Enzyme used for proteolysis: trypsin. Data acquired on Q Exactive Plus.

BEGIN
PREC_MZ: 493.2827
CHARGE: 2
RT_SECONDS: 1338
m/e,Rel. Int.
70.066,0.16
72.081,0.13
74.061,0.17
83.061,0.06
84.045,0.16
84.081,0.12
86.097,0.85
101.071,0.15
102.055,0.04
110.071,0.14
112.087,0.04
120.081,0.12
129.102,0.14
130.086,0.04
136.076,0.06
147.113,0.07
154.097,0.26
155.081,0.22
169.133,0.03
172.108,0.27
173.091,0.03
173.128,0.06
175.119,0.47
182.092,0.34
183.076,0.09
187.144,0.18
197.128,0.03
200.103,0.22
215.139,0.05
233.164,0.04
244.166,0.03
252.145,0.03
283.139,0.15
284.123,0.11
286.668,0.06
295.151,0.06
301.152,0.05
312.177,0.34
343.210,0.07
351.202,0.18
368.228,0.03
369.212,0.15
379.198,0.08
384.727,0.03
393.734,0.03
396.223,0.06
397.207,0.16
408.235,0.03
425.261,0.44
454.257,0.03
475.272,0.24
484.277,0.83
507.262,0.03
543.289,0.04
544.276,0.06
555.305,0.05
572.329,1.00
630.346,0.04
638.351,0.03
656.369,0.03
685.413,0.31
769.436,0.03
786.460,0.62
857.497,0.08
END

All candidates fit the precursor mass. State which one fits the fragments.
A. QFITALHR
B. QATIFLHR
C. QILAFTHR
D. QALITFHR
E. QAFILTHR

Candidate B: QATIFLHR. Matching the b and y ions to the spectrum gives 4 for A, 12 for B, 3 for C, 6 for D and 6 for E.

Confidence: 99%
Annotation: 74.061 (T immonium), 84.045 (Q-17 immonium), 86.097 (L/I immonium), 101.071 (a1), 110.071 (H immonium), 112.087 (R-17 immonium), 120.081 (F immonium), 155.081 (internal-AT-18), 172.108 (a2), 173.091 (internal-AT), 175.119 (y1), 182.092 (b2-18), 183.076 (b2-17), 187.144 (internal-TI-28), 197.128 (internal-TI-18), 200.103 (b2), 215.139 (internal-TI), 283.139 (b3-18), 284.123 (b3-17), 286.668 (y4^2), 295.151 (y2-17), 301.152 (b3), 312.177 (y2), 343.210 (y5^2), 384.727 (y6-18^2), 393.734 (y6^2), 396.223 (b4-18), 397.207 (b4-17), 408.235 (y3-17), 425.261 (y3), 484.277 (p-18^2), 543.289 (b5-18), 544.276 (b5-17), 555.305 (y4-17), 572.329 (y4), 656.369 (b6-18), 685.413 (y5), 769.436 (y6-17), 786.460 (y6), 857.497 (y7)